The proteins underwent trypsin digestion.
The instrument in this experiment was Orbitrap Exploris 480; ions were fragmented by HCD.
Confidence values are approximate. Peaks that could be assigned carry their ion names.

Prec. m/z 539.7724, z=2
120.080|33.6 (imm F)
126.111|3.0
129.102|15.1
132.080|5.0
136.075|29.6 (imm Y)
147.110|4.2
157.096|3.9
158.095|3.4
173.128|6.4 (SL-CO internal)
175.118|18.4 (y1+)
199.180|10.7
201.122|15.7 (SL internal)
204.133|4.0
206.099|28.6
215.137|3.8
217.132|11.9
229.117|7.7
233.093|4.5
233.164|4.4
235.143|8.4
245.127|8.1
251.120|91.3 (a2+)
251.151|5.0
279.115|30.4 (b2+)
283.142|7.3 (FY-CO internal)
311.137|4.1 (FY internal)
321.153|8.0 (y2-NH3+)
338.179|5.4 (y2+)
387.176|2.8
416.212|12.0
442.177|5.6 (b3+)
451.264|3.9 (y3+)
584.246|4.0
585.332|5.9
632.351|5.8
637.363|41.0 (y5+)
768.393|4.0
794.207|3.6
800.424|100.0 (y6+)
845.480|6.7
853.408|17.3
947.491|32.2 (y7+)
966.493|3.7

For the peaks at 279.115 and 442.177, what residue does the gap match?
The interval measures 163.062 and matches tyrosine (Y), residue mass 163.063.

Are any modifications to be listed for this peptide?
Negative.

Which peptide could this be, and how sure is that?
MFYVSLYR (0.99)